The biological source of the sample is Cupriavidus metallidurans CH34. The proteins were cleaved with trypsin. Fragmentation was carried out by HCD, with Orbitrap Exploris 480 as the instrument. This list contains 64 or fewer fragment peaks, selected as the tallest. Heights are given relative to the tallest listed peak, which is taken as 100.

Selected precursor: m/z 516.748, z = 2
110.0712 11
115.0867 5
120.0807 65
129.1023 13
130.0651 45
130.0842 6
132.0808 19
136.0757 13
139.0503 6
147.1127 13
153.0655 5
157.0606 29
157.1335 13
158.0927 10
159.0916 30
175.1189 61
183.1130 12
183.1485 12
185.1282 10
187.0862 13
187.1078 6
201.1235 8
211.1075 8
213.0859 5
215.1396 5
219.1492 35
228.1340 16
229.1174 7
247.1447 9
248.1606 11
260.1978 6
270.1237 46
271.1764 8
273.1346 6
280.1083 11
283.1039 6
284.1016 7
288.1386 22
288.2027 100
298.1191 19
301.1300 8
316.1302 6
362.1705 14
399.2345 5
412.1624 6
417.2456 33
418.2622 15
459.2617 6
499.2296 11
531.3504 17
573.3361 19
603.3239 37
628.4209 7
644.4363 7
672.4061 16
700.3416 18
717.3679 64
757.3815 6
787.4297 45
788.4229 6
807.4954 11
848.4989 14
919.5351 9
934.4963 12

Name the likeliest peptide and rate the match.
EWNWELR 99%

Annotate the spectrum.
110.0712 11 unassigned
115.0867 5 unassigned
120.0807 65 unassigned
129.1023 13 unassigned
130.0651 45 unassigned
130.0842 6 unassigned
132.0808 19 unassigned
136.0757 13 unassigned
139.0503 6 unassigned
147.1127 13 unassigned
153.0655 5 unassigned
157.0606 29 unassigned
157.1335 13 unassigned
158.0927 10 y(1)-NH3
159.0916 30 immonium W
175.1189 61 y(1)
183.1130 12 unassigned
183.1485 12 unassigned
185.1282 10 unassigned
187.0862 13 unassigned
187.1078 6 unassigned
201.1235 8 unassigned
211.1075 8 unassigned
213.0859 5 unassigned
215.1396 5 unassigned
219.1492 35 unassigned
228.1340 16 unassigned
229.1174 7 unassigned
247.1447 9 unassigned
248.1606 11 unassigned
260.1978 6 unassigned
270.1237 46 unassigned
271.1764 8 y(2)-NH3
273.1346 6 unassigned
280.1083 11 unassigned
283.1039 6 unassigned
284.1016 7 unassigned
288.1386 22 unassigned
288.2027 100 y(2)
298.1191 19 b(2)-H2O
301.1300 8 unassigned
316.1302 6 b(2)
362.1705 14 unassigned
399.2345 5 y(3)-H2O
412.1624 6 b(3)-H2O
417.2456 33 y(3)
418.2622 15 unassigned
459.2617 6 unassigned
499.2296 11 unassigned
531.3504 17 unassigned
573.3361 19 unassigned
603.3239 37 y(4)
628.4209 7 unassigned
644.4363 7 unassigned
672.4061 16 unassigned
700.3416 18 y(5)-NH3
717.3679 64 y(5)
757.3815 6 unassigned
787.4297 45 unassigned
788.4229 6 unassigned
807.4954 11 unassigned
848.4989 14 unassigned
919.5351 9 unassigned
934.4963 12 unassigned
Likely also present: VFDVAVDIR (2+), giving 247.1447: b(2), 362.1705: b(3), 573.3361: y(5), 672.4061: y(6), 787.4297: y(7), 934.4963: y(8)